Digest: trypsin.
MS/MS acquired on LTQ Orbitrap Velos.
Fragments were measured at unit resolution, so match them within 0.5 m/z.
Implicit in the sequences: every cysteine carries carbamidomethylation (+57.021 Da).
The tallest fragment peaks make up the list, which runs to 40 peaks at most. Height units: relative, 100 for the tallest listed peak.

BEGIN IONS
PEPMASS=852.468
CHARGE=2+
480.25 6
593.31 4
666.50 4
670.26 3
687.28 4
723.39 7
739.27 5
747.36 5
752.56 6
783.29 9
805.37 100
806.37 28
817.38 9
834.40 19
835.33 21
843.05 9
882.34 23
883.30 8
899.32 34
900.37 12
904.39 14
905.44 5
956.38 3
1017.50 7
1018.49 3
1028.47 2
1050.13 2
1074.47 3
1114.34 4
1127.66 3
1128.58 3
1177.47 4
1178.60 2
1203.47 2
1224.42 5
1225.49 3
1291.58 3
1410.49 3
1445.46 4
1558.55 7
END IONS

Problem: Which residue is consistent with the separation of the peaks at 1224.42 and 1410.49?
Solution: Spacing 186.07 -> tryptophan (W), residue mass 186.08.

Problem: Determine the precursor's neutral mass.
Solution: M = (m/z − 1.00728) × 2 = 1702.921 Da.

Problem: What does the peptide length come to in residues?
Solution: The peptide is 14 residues long.

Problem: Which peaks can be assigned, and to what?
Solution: y3 at 480.25, y4 at 593.31, y6 at 805.37, y7 at 904.39, y8 at 1017.50, y9 at 1177.47, y10 at 1291.58, y13 2+ at 817.38, b6 at 687.28, b8 at 899.32, b11 at 1224.42, b12 at 1410.49, b6-NH3 at 670.26, b7-NH3 at 783.29, b8-NH3 at 882.34, p-H2O 2+ at 843.05, y6 isotope at 806.37, b8-NH3 isotope at 883.30, b8 isotope at 900.37, y7 isotope at 905.44, y8 isotope at 1018.49, y9 isotope at 1178.60, b11 isotope at 1225.49

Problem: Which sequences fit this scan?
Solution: ALVENCLVPDLWIR[+6.0201], probability 0.99